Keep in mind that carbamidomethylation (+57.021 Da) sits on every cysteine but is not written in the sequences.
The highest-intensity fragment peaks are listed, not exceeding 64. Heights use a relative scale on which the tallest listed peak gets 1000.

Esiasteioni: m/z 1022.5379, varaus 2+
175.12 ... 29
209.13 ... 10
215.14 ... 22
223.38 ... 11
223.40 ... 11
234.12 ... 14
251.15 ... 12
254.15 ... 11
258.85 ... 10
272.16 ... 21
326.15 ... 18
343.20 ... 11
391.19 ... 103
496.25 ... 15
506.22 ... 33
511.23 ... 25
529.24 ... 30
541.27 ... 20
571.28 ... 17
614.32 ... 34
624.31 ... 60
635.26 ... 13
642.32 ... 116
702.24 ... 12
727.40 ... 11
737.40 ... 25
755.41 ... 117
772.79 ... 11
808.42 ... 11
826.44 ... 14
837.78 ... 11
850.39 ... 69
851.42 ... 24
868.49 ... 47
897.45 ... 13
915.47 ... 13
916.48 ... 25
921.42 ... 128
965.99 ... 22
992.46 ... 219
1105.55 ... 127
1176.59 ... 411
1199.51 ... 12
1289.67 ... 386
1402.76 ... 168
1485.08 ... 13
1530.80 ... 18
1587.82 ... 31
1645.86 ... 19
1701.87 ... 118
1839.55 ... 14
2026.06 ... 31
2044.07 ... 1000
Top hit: ITGAGGGGAIIALAASKEDSER
Match confidence: near certain
Lower-ranked matches: none
Modifications: none; Theoretical neutral mass: 2043.0596 Da; Error: +0.8 ppm; Share of listed intensity explained: 90%; Backbone bonds with an ion: 18 of 21; Order not fixed by the main ion series: S16-K17, S20-E21
Assigned peaks:
175.12 ... 29 [y1]
209.13 ... 10 [unassigned]
215.14 ... 22 [b2]
223.38 ... 11 [unassigned]
223.40 ... 11 [unassigned]
234.12 ... 14 [unassigned]
251.15 ... 12 [unassigned]
254.15 ... 11 [b3-H2O]
258.85 ... 10 [unassigned]
272.16 ... 21 [b3]
326.15 ... 18 [unassigned]
343.20 ... 11 [b4]
391.19 ... 103 [y3]
496.25 ... 15 [b7-H2O]
506.22 ... 33 [y4]
511.23 ... 25 [unassigned]
529.24 ... 30 [unassigned]
541.27 ... 20 [unassigned]
571.28 ... 17 [b8]
614.32 ... 34 [a9]
624.31 ... 60 [b9-H2O]
635.26 ... 13 [y5]
642.32 ... 116 [b9]
702.24 ... 12 [unassigned]
727.40 ... 11 [a10]
737.40 ... 25 [y14^2]
755.41 ... 117 [b10]
772.79 ... 11 [unassigned]
808.42 ... 11 [unassigned]
826.44 ... 14 [unassigned]
837.78 ... 11 [unassigned]
850.39 ... 69 [y7]
851.42 ... 24 [unassigned]
868.49 ... 47 [b11]
897.45 ... 13 [unassigned]
915.47 ... 13 [y20^2]
916.48 ... 25 [unassigned]
921.42 ... 128 [y8]
965.99 ... 22 [y21^2]
992.46 ... 219 [y9]
1105.55 ... 127 [y10]
1176.59 ... 411 [y11]
1199.51 ... 12 [unassigned]
1289.67 ... 386 [y12]
1402.76 ... 168 [y13]
1485.08 ... 13 [unassigned]
1530.80 ... 18 [y15]
1587.82 ... 31 [y16]
1645.86 ... 19 [unassigned]
1701.87 ... 118 [y18]
1839.55 ... 14 [unassigned]
2026.06 ... 31 [unassigned]
2044.07 ... 1000 [precursor]

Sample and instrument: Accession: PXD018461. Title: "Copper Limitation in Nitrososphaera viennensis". The specimen is from Nitrososphaera viennensis EN76. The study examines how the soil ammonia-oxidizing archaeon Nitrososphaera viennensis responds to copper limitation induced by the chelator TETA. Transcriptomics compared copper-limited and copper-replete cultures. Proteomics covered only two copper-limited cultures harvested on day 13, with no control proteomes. The sample: strain: EN76; material: cells; treatment: copper limitation (TETA chelator); time: 13 days; extract: TRIzol protein extract. The digesting enzyme was trypsin. Acquisition was done on Q Exactive Plus. Charge deconvolution was applied to those fragments whose charge was readable.